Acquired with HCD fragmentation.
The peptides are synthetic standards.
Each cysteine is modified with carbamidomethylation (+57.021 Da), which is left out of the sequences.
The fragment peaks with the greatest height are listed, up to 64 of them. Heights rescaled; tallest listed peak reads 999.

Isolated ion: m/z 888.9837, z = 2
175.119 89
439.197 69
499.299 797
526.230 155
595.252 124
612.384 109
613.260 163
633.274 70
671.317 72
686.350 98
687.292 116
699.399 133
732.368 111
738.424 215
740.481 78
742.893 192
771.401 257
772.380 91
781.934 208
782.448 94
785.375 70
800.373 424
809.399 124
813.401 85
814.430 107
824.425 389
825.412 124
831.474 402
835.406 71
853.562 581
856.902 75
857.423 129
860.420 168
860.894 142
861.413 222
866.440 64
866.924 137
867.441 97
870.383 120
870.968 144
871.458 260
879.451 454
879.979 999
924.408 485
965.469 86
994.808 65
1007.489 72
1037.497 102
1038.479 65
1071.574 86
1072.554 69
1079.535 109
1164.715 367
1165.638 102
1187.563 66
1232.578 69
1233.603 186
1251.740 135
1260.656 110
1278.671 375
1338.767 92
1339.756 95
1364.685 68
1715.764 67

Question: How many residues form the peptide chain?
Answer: Its length is 16 residues.

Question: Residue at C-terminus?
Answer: R, that is, arginine.

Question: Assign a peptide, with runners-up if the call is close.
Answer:
1. DVSHSSPVDLKIPQVR (0.99)

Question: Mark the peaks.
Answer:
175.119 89 y_1
439.197 69 b_4
499.299 797 y_4
526.230 155 b_5
595.252 124 b_6-H2O
612.384 109 y_5
613.260 163 b_6
633.274 70 n/a
671.317 72 n/a
686.350 98 n/a
687.292 116 n/a
699.399 133 n/a
732.368 111 n/a
738.424 215 y_13^2+
740.481 78 y_6
742.893 192 n/a
771.401 257 n/a
772.380 91 n/a
781.934 208 y_14^2+
782.448 94 n/a
785.375 70 n/a
800.373 424 n/a
809.399 124 n/a
813.401 85 n/a
814.430 107 n/a
824.425 389 n/a
825.412 124 n/a
831.474 402 y_15^2+
835.406 71 n/a
853.562 581 y_7
856.902 75 n/a
857.423 129 n/a
860.420 168 n/a
860.894 142 n/a
861.413 222 n/a
866.440 64 n/a
866.924 137 n/a
867.441 97 n/a
870.383 120 n/a
870.968 144 n/a
871.458 260 n/a
879.451 454 n/a
879.979 999 precursor-H2O^2+
924.408 485 b_9
965.469 86 n/a
994.808 65 n/a
1007.489 72 n/a
1037.497 102 b_10
1038.479 65 n/a
1071.574 86 n/a
1072.554 69 n/a
1079.535 109 n/a
1164.715 367 y_10
1165.638 102 n/a
1187.563 66 n/a
1232.578 69 n/a
1233.603 186 n/a
1251.740 135 y_11
1260.656 110 b_12-H2O
1278.671 375 b_12
1338.767 92 y_12
1339.756 95 n/a
1364.685 68 n/a
1715.764 67 n/a

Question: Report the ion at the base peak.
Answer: m/z 879.979: precursor-H2O^2+, the whole peptide after loss of water.